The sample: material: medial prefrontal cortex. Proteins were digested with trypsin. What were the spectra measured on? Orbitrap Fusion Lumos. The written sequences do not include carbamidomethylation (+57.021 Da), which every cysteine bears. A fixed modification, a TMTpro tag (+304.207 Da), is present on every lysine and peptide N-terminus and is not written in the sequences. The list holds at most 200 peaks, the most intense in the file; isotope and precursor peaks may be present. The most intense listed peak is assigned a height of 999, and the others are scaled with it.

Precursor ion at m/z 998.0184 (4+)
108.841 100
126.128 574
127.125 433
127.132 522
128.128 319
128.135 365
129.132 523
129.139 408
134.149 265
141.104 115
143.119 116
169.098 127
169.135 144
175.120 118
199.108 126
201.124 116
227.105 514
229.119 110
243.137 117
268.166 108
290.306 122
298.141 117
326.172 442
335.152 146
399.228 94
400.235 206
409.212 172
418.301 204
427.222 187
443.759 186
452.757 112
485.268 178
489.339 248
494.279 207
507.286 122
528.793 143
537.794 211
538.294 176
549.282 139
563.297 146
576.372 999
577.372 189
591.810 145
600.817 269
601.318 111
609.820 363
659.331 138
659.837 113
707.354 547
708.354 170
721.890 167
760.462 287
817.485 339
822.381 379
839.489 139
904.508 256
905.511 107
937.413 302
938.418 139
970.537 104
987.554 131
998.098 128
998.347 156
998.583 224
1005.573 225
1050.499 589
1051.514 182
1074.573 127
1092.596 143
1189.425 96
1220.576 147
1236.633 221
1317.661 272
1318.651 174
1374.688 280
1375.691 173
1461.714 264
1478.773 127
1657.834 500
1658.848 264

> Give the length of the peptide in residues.
38 amino acid residues.

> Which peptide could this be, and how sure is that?
LASPSGSTSSGLEVVAPEVTSAPVSGPGILDDSATICR
Reliability: 99%
Also possible: nothing close

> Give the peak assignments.
mz,ion
126.128,tag reporter
127.125,tag reporter
127.132,tag reporter
128.128,tag reporter
128.135,tag reporter
129.132,tag reporter
129.139,tag reporter
134.149,tag reporter
141.104,int(AP-28)
169.098,int(AP)
175.120,y1
199.108,int(PE-28)
201.124,int(VT)
227.105,int(PE)
229.119,int(EV)
243.137,int(LE)
268.166,int(VAP)
298.141,int(APE)
326.172,int(PEV)
335.152,y2
399.228,int(GLEV)
418.301,b1
427.222,int(PEVT)
489.339,b2
549.282,y4
576.372,b3
577.372,b3 iso1
659.331,y12^2+
659.837,y12^2+ iso1
707.354,y6
708.354,y6 iso1
760.462,b5
817.485,b6
822.381,y7
904.508,b7
905.511,b7 iso1
937.413,y8
938.418,y8 iso1
987.554,b8-18
1005.573,b8
1050.499,y9
1074.573,b9-18
1092.596,b9
1236.633,b11
1317.661,y12
1374.688,y13
1375.691,y13 iso1
1461.714,y14
1478.773,b13
1657.834,y16
1658.848,y16 iso1

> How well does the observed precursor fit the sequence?
The m/z calculates to 998.0141, so the error is +4.3 ppm.